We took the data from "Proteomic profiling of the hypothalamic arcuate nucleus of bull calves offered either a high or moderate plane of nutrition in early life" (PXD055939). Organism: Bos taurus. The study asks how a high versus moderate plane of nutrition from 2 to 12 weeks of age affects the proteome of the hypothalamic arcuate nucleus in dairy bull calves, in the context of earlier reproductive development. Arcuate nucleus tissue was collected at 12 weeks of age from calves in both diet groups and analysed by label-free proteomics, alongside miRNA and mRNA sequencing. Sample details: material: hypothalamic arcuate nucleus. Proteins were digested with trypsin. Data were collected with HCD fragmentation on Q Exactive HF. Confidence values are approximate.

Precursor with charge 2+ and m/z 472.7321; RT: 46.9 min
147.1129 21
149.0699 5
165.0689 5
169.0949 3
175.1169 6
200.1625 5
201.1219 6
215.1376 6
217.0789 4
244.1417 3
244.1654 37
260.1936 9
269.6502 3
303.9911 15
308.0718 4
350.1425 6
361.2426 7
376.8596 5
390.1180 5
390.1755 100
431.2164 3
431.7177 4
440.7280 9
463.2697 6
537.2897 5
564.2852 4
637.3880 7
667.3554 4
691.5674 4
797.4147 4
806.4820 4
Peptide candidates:
1. M(ox)C(cam)YLTIK (secure)
PTMs: oxidation on M1 and carbamidomethylation on C2
Molecular formula: C41H69N9O12S2
Calculated mass: 943.4507 Da
Intensity explained: 20%
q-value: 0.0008
Annotation:
147.1129 y1
260.1936 y2
361.2426 y3
637.3880 y5
797.4147 y6
308.0718 b2
440.7280 precursor-CH4SO^2